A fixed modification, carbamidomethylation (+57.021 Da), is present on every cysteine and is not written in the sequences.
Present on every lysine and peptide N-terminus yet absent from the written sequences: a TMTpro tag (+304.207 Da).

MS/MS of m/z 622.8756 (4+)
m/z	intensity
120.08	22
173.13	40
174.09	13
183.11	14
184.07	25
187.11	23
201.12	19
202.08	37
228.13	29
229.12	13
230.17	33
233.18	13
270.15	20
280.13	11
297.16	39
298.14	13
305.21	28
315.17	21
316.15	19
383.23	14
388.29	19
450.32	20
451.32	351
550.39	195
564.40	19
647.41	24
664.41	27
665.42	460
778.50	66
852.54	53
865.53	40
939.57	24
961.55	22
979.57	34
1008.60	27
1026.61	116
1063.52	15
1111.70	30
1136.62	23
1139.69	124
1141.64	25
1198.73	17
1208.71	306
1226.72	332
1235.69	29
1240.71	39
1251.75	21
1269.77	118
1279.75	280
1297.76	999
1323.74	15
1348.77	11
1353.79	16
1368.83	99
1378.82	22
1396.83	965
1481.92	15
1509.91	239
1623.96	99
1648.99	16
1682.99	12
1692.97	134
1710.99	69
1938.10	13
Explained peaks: b7 (1297.76) | b8 (1396.83) | y3 (665.42) | y1 (451.32) | b6 (1226.72) | b6-H2O (1208.71) | b7-H2O (1279.75) | b9 (1509.91) | y2 (550.39) | b11-H2O (1692.97) | b5 (1139.69) | a7 (1269.77) | b4 (1026.61) | b10 (1623.96) | a8 (1368.83) | b11 (1710.99) | y4 (778.50) | b2 (852.54) | internal-SL-CO (173.13) | y5 (865.53) | internal-LNS-H2O (297.16) | internal-NS (202.08) | y6 (979.57) | a5 (1111.70) | internal-LN (228.13) | intact tag (305.21) | b4-H2O (1008.60) | internal-NS-H2O (184.07) | y3-H2O (647.41) | b3 (939.57) | b8-H2O (1378.82) | internal-LNS (315.17) | internal-SL (201.12) | internal-SID (316.15) | a6 (1198.73) | a9 (1481.92) | internal-SL-H2O (183.11) | internal-SID-H2O (298.14) | internal-NS-CO (174.09) | internal-ID (229.12) | a11 (1682.99)
Leading candidate: KDSSLSAVLNSIDVK
How sure: near certain, 99%
Could also be: n/a
Formula: C91[13C]21H193N21[15N]6O34
Precursor mass error: +0.1 ppm
Bonds covered: 13 of 14
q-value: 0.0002
Precursor neutral mass: 2487.473 Da
Order not shown by the fragments: K1-D2

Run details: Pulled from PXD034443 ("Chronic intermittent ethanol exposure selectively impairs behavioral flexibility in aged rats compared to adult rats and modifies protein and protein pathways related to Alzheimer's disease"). Taxon: Rattus norvegicus. Recorded for this sample: material: hippocampus; time: young adult (8 weeks old at start); tmt mix: ethanol gavage and water gavage rats; fraction: 13. The digest was prepared with trypsin. Spectra from Q Exactive HF.